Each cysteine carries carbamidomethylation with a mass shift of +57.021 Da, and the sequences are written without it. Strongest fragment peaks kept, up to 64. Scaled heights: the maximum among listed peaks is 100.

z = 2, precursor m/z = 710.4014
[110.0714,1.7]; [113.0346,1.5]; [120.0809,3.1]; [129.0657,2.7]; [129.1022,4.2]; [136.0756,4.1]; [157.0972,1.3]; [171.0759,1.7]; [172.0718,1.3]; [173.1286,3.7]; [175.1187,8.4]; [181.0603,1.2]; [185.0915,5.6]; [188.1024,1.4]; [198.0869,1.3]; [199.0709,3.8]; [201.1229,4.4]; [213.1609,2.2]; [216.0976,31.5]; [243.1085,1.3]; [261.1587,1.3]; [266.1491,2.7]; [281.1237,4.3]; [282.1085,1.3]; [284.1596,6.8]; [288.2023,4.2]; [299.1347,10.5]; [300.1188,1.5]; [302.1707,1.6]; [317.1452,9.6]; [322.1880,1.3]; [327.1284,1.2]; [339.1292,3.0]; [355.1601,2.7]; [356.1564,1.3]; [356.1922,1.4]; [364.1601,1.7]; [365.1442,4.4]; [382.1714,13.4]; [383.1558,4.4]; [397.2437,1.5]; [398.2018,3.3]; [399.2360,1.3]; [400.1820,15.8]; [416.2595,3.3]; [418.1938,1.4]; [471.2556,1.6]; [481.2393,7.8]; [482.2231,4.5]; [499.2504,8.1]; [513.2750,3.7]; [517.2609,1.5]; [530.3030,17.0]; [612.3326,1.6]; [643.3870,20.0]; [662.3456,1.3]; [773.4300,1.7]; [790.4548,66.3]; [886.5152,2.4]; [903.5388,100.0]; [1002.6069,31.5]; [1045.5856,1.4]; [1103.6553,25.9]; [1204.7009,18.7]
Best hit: TNTTVIFINQLR (prob. 55%) or TNTTVIFINQIR (prob. 45%)
Leucine and isoleucine cannot be told apart here.
Precursor neutral mass: 1418.788 Da
What each peak is for the first candidate: 120.0809 immonium F | 173.1286 internal-TV-CO | 175.1187 y1 | 188.1024 a2 | 198.0869 b2-H2O | 199.0709 b2-NH3 | 201.1229 internal-TV | 213.1609 internal-VI | 216.0976 b2 | 243.1085 internal-NQ | 261.1587 internal-IF | 284.1596 internal-TTV-H2O | 288.2023 y2 | 299.1347 b3-H2O | 300.1188 b3-NH3 | 302.1707 internal-TTV | 317.1452 b3 | 356.1922 internal-INQ | 399.2360 y3-NH3 | 400.1820 b4-H2O | 416.2595 y3 | 418.1938 b4 | 499.2504 b5-H2O | 513.2750 y4-NH3 | 517.2609 b5 | 530.3030 y4 | 612.3326 b6-H2O | 643.3870 y5 | 773.4300 y6-NH3 | 790.4548 y6 | 886.5152 y7-NH3 | 903.5388 y7 | 1002.6069 y8 | 1103.6553 y9 | 1204.7009 y10

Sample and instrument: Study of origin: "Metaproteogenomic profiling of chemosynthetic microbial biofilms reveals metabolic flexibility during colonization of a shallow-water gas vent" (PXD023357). Sample details: organism: microbial mat metagenome (Epsilon- and Gammaproteobacteria); material: filamentous microbial biofilm; setting: shallow-water marine gas vent, about 3 m depth; extract: total protein, Laemmli buffer and urea, in-gel trypsin digest; method: label-free nanoLC-MS/MS, C18, Q Exactive HF, data-dependent acquisition. The peptides result from digestion with trypsin.